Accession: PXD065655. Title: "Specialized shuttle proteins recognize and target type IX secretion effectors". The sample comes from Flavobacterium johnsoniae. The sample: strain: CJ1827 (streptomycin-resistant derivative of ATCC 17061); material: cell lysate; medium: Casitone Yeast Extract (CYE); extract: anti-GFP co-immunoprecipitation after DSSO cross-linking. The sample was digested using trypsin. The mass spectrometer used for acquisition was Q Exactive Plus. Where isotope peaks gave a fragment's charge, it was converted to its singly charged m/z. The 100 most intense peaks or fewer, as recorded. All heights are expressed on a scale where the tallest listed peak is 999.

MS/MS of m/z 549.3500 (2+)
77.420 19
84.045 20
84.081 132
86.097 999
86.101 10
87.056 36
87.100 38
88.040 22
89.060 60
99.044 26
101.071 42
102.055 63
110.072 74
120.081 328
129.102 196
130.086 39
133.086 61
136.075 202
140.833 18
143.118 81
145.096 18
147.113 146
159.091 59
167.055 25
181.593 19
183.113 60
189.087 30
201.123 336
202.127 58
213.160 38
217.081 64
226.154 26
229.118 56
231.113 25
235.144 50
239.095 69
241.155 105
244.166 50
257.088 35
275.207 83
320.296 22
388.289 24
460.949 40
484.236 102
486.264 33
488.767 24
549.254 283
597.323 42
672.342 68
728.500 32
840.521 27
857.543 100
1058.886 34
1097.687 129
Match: (fo)-VIENIILKK (low); else (fo)-VIENLILKK (very low)
These differ only by I and L, which have the same mass.
Measured neutral mass: 1096.685 Da
Annotation, assuming the first: 84.05 [immonium E-H2O], 84.08 [immonium K-NH3], 86.10 [immonium L/I], 87.06 [immonium N], 87.10 [immonium L/I isotope], 102.06 [immonium E], 129.10 [y1-H2O], 130.09 [y1-NH3], 147.11 [y1], 213.16 [a2], 241.16 [b2], 275.21 [y2], 388.29 [y3], 484.24 [b4], 597.32 [b5], 728.50 [y6], 840.52 [y7-NH3], 857.54 [y7], 1097.69 [prec]